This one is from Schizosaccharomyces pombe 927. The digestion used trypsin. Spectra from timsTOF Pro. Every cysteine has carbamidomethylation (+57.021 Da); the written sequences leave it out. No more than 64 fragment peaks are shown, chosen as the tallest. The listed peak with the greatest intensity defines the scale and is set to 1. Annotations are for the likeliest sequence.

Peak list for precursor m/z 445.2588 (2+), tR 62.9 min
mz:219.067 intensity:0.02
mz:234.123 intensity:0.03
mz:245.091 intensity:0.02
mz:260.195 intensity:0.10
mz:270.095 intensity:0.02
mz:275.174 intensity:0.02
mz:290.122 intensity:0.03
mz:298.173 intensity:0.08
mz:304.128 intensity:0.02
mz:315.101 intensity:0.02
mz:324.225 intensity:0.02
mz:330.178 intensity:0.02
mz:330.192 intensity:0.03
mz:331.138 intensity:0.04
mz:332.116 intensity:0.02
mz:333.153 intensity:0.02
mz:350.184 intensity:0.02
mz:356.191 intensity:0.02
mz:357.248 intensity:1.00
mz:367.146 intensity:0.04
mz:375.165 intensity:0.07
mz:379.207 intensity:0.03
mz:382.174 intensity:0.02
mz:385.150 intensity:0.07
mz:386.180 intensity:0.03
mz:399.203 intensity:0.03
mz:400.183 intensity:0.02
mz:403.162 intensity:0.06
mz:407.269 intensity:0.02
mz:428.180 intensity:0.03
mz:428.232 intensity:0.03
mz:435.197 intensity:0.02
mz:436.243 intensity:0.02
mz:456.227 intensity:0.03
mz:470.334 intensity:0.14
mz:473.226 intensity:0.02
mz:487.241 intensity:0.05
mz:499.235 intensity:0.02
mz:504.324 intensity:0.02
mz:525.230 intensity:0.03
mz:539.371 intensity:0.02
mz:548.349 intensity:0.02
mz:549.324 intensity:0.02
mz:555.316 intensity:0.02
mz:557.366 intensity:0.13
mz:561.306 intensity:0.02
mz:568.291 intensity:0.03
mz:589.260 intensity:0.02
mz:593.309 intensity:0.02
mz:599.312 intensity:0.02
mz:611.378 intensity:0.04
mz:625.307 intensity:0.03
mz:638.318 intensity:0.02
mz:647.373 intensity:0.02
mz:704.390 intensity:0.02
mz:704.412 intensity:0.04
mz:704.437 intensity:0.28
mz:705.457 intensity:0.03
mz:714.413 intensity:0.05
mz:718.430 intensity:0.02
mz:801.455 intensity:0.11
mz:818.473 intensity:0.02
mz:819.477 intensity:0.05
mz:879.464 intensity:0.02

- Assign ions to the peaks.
  260.195 (y2+) | 298.173 (internal SIP) | 324.225 (internal IPL) | 333.153 (b3+) | 357.248 (y3+) | 403.162 (b4-NH3+) | 470.334 (y4+) | 557.366 (y5+) | 704.437 (y6+) | 801.455 (y7-NH3+) | 818.473 (y7+)

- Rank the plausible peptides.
  ANFSIPLK, 99%

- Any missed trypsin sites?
  There are none.

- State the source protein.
  Small ribosomal subunit protein uS3m (var1, P21547), residues 23 to 30.